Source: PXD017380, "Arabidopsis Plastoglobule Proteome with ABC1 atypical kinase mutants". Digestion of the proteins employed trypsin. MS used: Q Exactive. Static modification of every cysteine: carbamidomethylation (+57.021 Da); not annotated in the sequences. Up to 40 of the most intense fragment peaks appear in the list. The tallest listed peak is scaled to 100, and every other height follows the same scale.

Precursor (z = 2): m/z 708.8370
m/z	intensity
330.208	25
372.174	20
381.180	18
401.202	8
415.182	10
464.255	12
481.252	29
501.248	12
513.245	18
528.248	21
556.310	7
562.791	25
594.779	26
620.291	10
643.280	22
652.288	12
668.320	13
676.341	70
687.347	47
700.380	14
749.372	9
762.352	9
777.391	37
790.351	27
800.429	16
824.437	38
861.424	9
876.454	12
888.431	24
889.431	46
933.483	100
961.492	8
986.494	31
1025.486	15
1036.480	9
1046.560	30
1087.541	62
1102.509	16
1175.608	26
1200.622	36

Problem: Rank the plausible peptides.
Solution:
1) LDYHNFVFSM[Oxidation]K (confidence 0.99)

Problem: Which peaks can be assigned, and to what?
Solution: y3 +SM[Oxidation]K 381.18 | y4 +F 528.25 | y7 +NFV 888.43 | y8 +H 1025.49 | y8^2 513.25 | y9^2 +Y 594.78 | y10^2 +D 652.29 | b5 643.28 | b6 +F 790.35 | b7 +V 889.43 | b8 +F 1036.48 | y8-CH4SO 961.49 | y10-CH4SO^2 620.29 | a6 762.35 | a7 861.42

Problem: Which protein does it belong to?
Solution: 4-hydroxy-3-methylbut-2-en-1-yl diphosphate synthase (ferredoxin), chloroplastic (ISPG, F4K0E8), residues 271 to 281; it is shared, with other genes numbering 2.

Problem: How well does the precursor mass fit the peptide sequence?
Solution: Calculated m/z 708.8345 implies an error of +3.6 ppm.

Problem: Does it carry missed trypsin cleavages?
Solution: None were missed.